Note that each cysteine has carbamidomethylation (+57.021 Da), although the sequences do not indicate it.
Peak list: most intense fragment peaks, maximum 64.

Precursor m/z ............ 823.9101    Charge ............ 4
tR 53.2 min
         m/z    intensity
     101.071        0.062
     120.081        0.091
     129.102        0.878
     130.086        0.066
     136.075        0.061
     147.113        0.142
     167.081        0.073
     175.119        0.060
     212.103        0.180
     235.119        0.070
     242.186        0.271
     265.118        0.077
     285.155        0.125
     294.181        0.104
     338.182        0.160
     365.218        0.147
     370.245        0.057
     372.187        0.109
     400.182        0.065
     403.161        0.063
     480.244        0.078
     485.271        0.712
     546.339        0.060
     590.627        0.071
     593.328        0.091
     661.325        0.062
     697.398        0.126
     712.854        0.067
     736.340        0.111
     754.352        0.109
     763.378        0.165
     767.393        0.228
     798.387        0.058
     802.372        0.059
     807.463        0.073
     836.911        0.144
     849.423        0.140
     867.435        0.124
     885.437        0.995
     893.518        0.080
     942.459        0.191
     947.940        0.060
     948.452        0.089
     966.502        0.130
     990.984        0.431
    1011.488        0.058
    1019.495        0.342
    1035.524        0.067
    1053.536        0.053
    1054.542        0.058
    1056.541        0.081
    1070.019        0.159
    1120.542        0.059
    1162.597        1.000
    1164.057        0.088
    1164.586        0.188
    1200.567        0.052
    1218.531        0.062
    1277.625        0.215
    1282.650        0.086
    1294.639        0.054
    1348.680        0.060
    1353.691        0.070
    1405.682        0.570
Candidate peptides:
  EYQPHVIVSTTGPNPFTTLTDRELEEYR (confident)
Chemical formula: C146H222N38O49; Calculated monoisotopic mass: 3291.6048 Da; Backbone bonds with an ion: 14 of 27; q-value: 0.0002; Source protein: Alpha-adducin (ADD1, P35611); Residues: 549-576; Taxon: Homo sapiens; Measured neutral mass: 3291.611 Da; Stretches of unproven order: E1-V6, T18-E26
What each peak is:
175.119: y1
338.182: y2
712.854: y11++
763.378: y12++
836.911: y13++
885.437: y14++
590.627: y14+++
942.459: y15++
990.984: y16++
1019.495: y17++
1070.019: y18++
1120.542: y19++
1164.057: y20++
754.352: b6
867.435: b7
966.502: b8
1053.536: b9
403.161: b3-H2O
736.340: b6-H2O
849.423: b7-H2O
1035.524: b9-H2O
1294.639: b12-H2O
265.118: a2
546.339: PHVIV internal
101.071: immonium Q
120.081: immonium F
136.075: immonium Y
1054.542: b9 M+1

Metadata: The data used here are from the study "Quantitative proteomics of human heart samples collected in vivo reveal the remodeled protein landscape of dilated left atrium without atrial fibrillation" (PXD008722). In terms of species, the sample is from Homo sapiens. Sample conditions: material: right atrium biopsy; clinical group: mitral valve regurgitation; fraction: 9. Peptides were generated by digestion with trypsin. Setup: Q Exactive, HCD.